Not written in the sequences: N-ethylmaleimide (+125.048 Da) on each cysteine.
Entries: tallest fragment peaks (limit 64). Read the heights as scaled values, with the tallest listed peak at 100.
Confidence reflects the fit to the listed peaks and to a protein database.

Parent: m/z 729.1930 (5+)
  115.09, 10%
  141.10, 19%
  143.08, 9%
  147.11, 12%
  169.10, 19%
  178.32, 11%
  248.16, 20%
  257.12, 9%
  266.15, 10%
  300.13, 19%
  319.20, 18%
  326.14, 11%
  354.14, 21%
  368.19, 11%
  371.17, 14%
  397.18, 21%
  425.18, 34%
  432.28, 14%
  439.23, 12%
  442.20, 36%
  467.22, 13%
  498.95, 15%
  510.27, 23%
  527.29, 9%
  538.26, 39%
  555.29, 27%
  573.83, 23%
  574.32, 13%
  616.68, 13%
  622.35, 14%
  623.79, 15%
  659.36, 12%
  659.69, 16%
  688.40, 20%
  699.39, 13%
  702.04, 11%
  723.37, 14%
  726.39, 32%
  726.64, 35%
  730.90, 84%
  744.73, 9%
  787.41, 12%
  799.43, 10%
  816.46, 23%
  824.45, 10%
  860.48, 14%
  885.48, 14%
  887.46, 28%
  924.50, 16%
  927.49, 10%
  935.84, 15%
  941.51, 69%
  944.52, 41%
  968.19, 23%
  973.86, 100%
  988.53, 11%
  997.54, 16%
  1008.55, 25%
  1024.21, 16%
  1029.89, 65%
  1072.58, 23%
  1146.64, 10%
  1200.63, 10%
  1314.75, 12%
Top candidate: AAGGNALPAPPAPHRPAPPKPPGPPQQQQQQQLATK (prob. 0.99)
Modifications: none; Molecular formula: C161H257N51O46; Calculated mass: 3640.9339 Da; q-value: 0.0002; Protein: non-specific serine/threonine protein kinase (FGENESH: predicted gene_1.793, A0A0K3C8I6); Protein positions: 705-740; Stretches of unproven order: P11-A12, P13-K20, P21-Q26
Peak annotations:
  115.09, 10% "a2"
  141.10, 19% "int. PA-28"
  143.08, 9% "b2"
  147.11, 12% "y1"
  169.10, 19% "int. PA"
  178.32, 11% "?"
  248.16, 20% "y2"
  257.12, 9% "b4"
  266.15, 10% "int. PAP"
  300.13, 19% "int. AGGN"
  319.20, 18% "y3"
  326.14, 11% "?"
  354.14, 21% "b5-17"
  368.19, 11% "?"
  371.17, 14% "b5"
  397.18, 21% "?"
  425.18, 34% "b6-17"
  432.28, 14% "y4"
  439.23, 12% "?"
  442.20, 36% "b6"
  467.22, 13% "?"
  498.95, 15% "?"
  510.27, 23% "?"
  527.29, 9% "?"
  538.26, 39% "b7-17"
  555.29, 27% "b7"
  573.83, 23% "?"
  574.32, 13% "?"
  616.68, 13% "?"
  622.35, 14% "?"
  623.79, 15% "?"
  659.36, 12% "?"
  659.69, 16% "?"
  688.40, 20% "y6"
  699.39, 13% "?"
  702.04, 11% "?"
  723.37, 14% "b9"
  726.39, 32% "?"
  726.64, 35% "?"
  730.90, 84% "?"
  744.73, 9% "?"
  787.41, 12% "?"
  799.43, 10% "y7-17"
  816.46, 23% "y7"
  824.45, 10% "?"
  860.48, 14% "?"
  885.48, 14% "y24^3"
  887.46, 28% "y16^2"
  924.50, 16% "?"
  927.49, 10% "y8-17"
  935.84, 15% "?"
  941.51, 69% "y26^3"
  944.52, 41% "y8"
  968.19, 23% "?"
  973.86, 100% "y27^3"
  988.53, 11% "b12"
  997.54, 16% "y28^3"
  1008.55, 25% "?"
  1024.21, 16% "?"
  1029.89, 65% "y29^3"
  1072.58, 23% "y9"
  1146.64, 10% "?"
  1200.63, 10% "y10"
  1314.75, 12% "?"

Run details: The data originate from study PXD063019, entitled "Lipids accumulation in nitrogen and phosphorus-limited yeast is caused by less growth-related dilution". Species listed for the study: Yarrowia lipolytica and Rhodotorula toruloides. Experimental condition: strain: IFO0880; material: cells; method: label-free data-dependent acquisition, Orbitrap Fusion Lumos. The proteins were cleaved with trypsin. Fragmentation type: HCD.